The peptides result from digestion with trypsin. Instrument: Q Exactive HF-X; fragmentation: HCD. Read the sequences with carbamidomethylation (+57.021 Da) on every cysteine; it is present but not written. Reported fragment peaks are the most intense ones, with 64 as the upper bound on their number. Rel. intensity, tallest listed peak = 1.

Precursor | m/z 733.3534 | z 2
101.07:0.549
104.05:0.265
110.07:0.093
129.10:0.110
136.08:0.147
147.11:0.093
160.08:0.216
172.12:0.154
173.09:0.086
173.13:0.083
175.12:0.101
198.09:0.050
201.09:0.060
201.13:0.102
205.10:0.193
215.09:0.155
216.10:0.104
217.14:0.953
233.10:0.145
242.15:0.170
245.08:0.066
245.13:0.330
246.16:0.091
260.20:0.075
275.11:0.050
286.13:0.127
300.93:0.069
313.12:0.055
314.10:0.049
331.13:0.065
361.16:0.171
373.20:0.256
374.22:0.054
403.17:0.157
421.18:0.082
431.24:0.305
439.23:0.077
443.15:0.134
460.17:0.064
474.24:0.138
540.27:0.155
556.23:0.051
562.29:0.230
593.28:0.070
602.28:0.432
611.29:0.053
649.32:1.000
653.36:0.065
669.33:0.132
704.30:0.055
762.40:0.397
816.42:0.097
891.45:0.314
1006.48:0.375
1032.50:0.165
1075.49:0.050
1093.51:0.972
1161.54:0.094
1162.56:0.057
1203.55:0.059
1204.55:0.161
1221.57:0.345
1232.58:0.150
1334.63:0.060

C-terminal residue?
Residue: arginine (R).

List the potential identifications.
MLQSDEISMGQAR, confident

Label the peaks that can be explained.
101.07: immonium Q
104.05: immonium M
173.13: internal-IS-CO
175.12: y1+
198.09: internal-QS-H2O
201.13: internal-IS
216.10: internal-QS
217.14: a2+
242.15: internal-LQ
245.08: internal-DE
245.13: b2+
246.16: y2+
313.12: internal-QSD-H2O
331.13: internal-QSD
373.20: b3+
374.22: y3+
431.24: y4+
460.17: internal-QSDE
562.29: y5+
602.28: y11-H2O++
611.29: y11++
649.32: y6+
704.30: b6+
762.40: y7+
891.45: y8+
1006.48: y9+
1075.49: y10-H2O+
1093.51: y10+
1203.55: y11-H2O+
1204.55: y11-NH3+
1221.57: y11+
Another precursor seems to contribute: MTAESEYITYEK/2 at m/z 732.84, with y1+ 147.11, b2+ 233.10, y4+ 540.27, y5+ 653.36, y6+ 816.42, y8+ 1032.50, y9+ 1161.54, y10+ 1232.58